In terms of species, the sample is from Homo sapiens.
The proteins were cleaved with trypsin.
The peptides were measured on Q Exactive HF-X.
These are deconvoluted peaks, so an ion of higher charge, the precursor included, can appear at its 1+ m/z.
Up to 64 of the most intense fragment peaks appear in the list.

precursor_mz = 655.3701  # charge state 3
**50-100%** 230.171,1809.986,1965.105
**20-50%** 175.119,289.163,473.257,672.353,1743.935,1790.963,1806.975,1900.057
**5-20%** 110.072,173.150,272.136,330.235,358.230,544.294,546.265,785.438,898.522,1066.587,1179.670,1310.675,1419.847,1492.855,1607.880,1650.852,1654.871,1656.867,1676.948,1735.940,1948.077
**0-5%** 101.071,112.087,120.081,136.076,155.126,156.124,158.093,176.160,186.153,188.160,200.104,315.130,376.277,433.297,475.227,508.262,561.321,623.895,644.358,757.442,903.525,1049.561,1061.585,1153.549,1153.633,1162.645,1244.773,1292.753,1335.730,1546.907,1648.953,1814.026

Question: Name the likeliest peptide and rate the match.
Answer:
- [+229.1629]-QDAQILYK[+229.1629]AGENR (near certain, 99%)

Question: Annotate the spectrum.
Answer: 101.071 -> Q immonium | 112.087 -> R-NH3 immonium | 136.076 -> Y immonium | 158.093 -> y1-NH3 | 175.119 -> y1 | 230.171 -> whole tag | 272.136 -> y2-NH3 | 289.163 -> y2 | 315.130 -> internal DAQ | 330.235 -> a1 | 358.230 -> b1 | 473.257 -> b2 | 475.227 -> y4 | 544.294 -> b3 | 546.265 -> y5 | 644.358 -> a4 | 672.353 -> b4 | 757.442 -> a5 | 785.438 -> b5 | 898.522 -> b6 | 903.525 -> y6 | 1049.561 -> y7-NH3 | 1061.585 -> b7 | 1066.587 -> y7 | 1162.645 -> y8-NH3 | 1179.670 -> y8 | 1292.753 -> y9 | 1546.907 -> b10

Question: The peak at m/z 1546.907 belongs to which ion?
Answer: The signal at m/z 1546.907 is annotated b10: the first 10 residues (QDAQILYKAG), charge 1+.

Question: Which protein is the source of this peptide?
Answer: Annexin A3 (ANXA3, P12429), residues 177 to 189.